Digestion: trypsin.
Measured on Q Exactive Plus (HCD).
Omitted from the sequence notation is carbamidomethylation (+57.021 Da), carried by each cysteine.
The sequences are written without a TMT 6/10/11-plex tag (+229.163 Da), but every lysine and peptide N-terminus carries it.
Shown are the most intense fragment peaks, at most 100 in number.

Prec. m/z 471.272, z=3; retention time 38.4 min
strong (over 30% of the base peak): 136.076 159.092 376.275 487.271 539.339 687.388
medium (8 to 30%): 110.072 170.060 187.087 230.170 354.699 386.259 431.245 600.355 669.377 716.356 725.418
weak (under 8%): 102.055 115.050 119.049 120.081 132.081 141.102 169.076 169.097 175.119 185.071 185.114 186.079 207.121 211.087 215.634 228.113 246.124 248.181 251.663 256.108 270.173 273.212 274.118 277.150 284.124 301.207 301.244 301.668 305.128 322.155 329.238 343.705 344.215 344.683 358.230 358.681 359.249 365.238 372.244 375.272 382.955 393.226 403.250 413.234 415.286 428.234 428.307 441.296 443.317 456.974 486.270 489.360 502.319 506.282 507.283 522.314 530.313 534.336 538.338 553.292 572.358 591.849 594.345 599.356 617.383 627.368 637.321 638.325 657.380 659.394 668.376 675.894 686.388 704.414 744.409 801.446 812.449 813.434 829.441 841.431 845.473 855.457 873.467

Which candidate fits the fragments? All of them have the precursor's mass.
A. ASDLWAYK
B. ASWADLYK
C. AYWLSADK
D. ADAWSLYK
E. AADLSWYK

Select E (AADLSWYK).

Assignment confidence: 0.99
Ions assigned: 376.275 -> y1 +K, 539.339 -> y2 +Y, 270.173 -> y2 2+, 725.418 -> y3 +W, 812.449 -> y4 +S, 301.207 -> b1 +A, 372.244 -> b2 +A, 487.271 -> b3 +D, 600.355 -> b4 +L, 687.388 -> b5 +S, 873.467 -> b6 +W, 359.249 -> y1-NH3, 522.314 -> y2-NH3, 354.699 -> y3-NH3 2+, 669.377 -> b5-H2O, 855.457 -> b6-H2O, 273.212 -> a1, 572.358 -> a4, 659.394 -> a5, 845.473 -> a6, 246.124 -> int SW-CO, 256.108 -> int SW-H2O, 274.118 -> int SW, 136.076 -> imm(Y), 159.092 -> imm(W), 230.170 -> cleaved tag